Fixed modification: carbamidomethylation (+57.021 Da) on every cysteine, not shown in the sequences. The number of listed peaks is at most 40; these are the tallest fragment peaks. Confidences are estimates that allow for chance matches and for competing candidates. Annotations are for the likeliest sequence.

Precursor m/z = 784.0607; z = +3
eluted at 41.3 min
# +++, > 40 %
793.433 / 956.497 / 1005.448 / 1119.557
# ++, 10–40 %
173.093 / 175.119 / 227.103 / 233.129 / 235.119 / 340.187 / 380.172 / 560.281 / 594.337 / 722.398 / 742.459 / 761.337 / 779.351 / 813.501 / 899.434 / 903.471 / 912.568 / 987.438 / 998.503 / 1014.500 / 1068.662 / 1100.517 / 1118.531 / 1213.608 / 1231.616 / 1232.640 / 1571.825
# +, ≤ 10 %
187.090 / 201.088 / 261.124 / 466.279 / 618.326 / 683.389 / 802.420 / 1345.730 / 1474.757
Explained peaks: 1119.557 = y9, 956.497 = y8, 793.433 = y7, 1005.448 = b8, 235.119 = b2, 779.351 = b6, 1232.640 = y10, 1118.531 = b9, 987.438 = b8-H2O, 903.471 = y15²⁺, 1571.825 = y13, 722.398 = y6, 227.103 = int. PE, 1100.517 = b9-H2O, 761.337 = b6-H2O, 380.172 = b3-H2O, 1213.608 = b10-H2O, 1231.616 = b10, 340.187 = int. PEL, 594.337 = y5, 233.129 = int. PY-CO, 560.281 = y9²⁺, 1345.730 = y11, 261.124 = int. PY, 1474.757 = y12
First choice: HPYFYAPELLYYAQQYKGV (confidence 0.99)
Formula: C116H156N24O29; Monoisotopic mass: 2349.1470 Da; Intensity explained: 75%; Bonds covered: 11 of 18; Termini: one end was not made by the enzyme; Stretches of unproven order: H1-P2, Y3-F4, Y5-A6, Q15-V19

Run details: Sample from Ursus arctos arctos. Plasma proteomics of wild subadult Scandinavian brown bears sampled during hibernation (winter) and in the active state (summer). Paired winter and summer samples from the same bears allow identification of proteins linked to hibernation physiology. Recorded for this sample: material: blood plasma (EDTA); extract: 50K MWCO filter permeate. The protein sample was treated with trypsin for digestion. Instrument used: Q Exactive HF. Fragmentation used: HCD.